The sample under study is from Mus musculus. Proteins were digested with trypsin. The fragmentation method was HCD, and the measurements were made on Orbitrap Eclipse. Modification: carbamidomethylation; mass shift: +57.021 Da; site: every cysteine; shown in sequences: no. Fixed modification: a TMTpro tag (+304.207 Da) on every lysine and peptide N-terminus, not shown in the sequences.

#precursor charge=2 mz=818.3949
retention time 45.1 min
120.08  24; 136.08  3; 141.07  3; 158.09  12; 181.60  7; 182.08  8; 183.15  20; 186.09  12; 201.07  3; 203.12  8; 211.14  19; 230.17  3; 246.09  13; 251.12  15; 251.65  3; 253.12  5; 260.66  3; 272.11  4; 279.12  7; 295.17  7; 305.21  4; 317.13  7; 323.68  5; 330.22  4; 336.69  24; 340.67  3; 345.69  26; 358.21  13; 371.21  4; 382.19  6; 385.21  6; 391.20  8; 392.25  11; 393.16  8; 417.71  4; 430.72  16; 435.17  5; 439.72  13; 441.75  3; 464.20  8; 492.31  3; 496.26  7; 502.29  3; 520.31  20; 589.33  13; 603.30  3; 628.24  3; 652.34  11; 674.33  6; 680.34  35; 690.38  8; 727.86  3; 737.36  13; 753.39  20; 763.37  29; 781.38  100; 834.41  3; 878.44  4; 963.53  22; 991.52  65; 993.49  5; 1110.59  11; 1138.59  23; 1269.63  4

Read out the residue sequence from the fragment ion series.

For the precursor at m/z 818.3949 in charge state 2+, the neutral mass is 1634.775 Da.

b series, reading in from the N-terminus, initial value a proton (1.007):
b1 392.25: +391.24 = S with the terminal +304.21
b2 520.31: +128.06 = Q
b3 680.34: +160.03 = C(+57.02)
b4 781.38: +101.04 = T
b5 878.44: +97.06 = P
b6 991.52: +113.08 = L/I
b7 1138.59: +147.07 = F
b8 1269.63: +131.04 = M
From the end of the b ladder to the whole peptide (MH+, less water): 348.14 = a stretch of undetermined residues

Result: SQCTPLFM[gap 348.14], incomplete where a mass is shown. L is written for L/I.

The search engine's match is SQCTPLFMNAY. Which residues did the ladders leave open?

NAY accounts for the 348.14 gap (calc. 348.143).
Calculated mass 1634.776 Da; observed 1634.775 Da.

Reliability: 0.99
Fragment assignments:
  120.08 immonium F
  136.08 immonium Y
  158.09 NA-CO internal
  182.08 y_1
  183.15 PL-CO internal
  186.09 NA internal
  211.14 PL internal
  246.09 MN internal
  251.12 FM-CO internal
  253.12 y_2
  279.12 FM internal
  305.21 whole tag
  317.13 MNA internal
  358.21 PLF internal
  392.25 b_1
  393.16 FMN internal
  464.20 FMNA internal
  492.31 a_2
  502.29 b_2-H2O
  520.31 b_2
  603.30 PLFMN internal
  628.24 y_5-NH3
  652.34 a_3
  674.33 PLFMNA internal
  680.34 b_3
  753.39 a_4
  763.37 b_4-H2O
  781.38 b_4
  878.44 b_5
  963.53 a_6
  991.52 b_6
  1110.59 a_7
  1138.59 b_7
  1269.63 b_8